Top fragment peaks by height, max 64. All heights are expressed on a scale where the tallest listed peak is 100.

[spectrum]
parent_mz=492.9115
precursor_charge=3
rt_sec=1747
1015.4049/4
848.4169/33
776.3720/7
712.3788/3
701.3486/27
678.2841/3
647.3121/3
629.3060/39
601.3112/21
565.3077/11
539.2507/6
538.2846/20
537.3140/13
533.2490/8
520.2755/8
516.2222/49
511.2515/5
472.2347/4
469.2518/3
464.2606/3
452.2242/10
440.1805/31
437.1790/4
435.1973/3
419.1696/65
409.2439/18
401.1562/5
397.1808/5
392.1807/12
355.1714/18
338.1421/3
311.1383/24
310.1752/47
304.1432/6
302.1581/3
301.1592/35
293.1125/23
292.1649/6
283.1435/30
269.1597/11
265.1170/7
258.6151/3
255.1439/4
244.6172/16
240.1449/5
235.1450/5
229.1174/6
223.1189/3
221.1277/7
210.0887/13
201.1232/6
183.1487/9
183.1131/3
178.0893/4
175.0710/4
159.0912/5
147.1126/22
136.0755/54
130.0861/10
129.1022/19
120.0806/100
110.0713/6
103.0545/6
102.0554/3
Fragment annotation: y(1) +K 147.11; y(2) +Y 310.18; y(3) +V 409.24; y(4) +E 538.28; y(5) +Y 701.35; y(6) +F 848.42; b(2) +M(+15.99)R 304.14; b(3) +D 419.17; b(3)(2+) 210.09; b(4) +P 516.22; b(4)(2+) 258.62; b(5) +I 629.31; b(6) +F 776.37; y(1)-H2O 129.10; y(1)-NH3 130.09; y(2)-H2O 292.16; y(4)-H2O 520.28; b(2)-CH4SO 240.14; b(3)-CH4SO 355.17; b(3)-H2O 401.16; b(4)-CH4SO 452.22; b(5)-CH4SO 565.31; b(6)-CH4SO 712.38; a(5) 601.31; internal EV-CO 201.12; internal EV 229.12; internal YE-CO 265.12; internal FY-CO 283.14; internal YE 293.11; internal FY 311.14; internal YEV 392.18; internal FYE 440.18; internal FYEV 539.25; Imm-E 102.06; Imm-F 120.08; Imm-Y 136.08
Rank 1: M(+15.99)RDPIFYEVYK
Confidence: confident
Chemical formula: C69H101N15O19S
Calculated monoisotopic mass: 1475.7119 Da
Matched intensity: 81%
Source protein: Larval serum protein 2 (Lsp2, Q24388)
Location: 404-414
Neutral mass: 1475.713 Da
Order not shown by the fragments: M1-R2

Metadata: The sample was taken from Drosophila melanogaster. Sample details: material: larval hemolymph; genotype: fat body Mgat2-V5-TurboID (Golgi-targeted); treatment: wing disc ablation. Digested with trypsin. The instrument in this experiment was Q Exactive; ions were fragmented by HCD.